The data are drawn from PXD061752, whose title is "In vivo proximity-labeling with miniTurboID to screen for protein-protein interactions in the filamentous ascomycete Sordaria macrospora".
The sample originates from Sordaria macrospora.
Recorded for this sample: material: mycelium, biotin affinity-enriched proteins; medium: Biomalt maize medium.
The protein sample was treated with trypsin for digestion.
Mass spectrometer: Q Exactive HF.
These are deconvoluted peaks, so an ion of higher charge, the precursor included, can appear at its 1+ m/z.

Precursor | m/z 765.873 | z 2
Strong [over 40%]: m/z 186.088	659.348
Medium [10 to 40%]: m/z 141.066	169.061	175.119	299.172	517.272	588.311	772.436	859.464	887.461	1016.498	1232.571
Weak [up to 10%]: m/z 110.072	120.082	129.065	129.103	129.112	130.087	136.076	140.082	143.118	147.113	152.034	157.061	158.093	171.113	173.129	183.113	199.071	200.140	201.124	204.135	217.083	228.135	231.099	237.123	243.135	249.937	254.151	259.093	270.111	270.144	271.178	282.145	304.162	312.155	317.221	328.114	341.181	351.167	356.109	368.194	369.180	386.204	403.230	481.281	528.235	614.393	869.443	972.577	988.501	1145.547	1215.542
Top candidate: ANLSEES(+27.99)LAANVER
Confidence: 90%
Alternatives: none
Share of listed intensity explained: 77% | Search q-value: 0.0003 | Protein: 60S ribosomal protein L13 (SMACR_12601, A0A8S8ZXY5) | Protein positions: 102-115 | Taxon: Sordaria macrospora | Residues the ladder does not order: A1-N2
Assignments: b2 (186.09); y6 (659.35); y5 (588.31); y11 (1232.57); y1 (175.12); b2-NH3 (169.06); y9 (1016.50); y8 (887.46); y7 (772.44); b3 (299.17); y4 (517.27); y10 (1145.55); internal NL-CO (200.14); a2 (158.09); y2 (304.16); internal LS (201.12); internal NL (228.14); b4-H2O (368.19); b4-NH3 (369.18); internal SE-H2O (199.07); internal EE (259.09); b4 (386.20); internal SE (217.08); internal LS-H2O (183.11); a3 (271.18); b3-NH3 (282.15); y8-H2O (869.44); y3 (403.23); internal EE-CO (231.10); y11-NH3 (1215.54); Imm-R (129.11); internal LS-CO (173.13)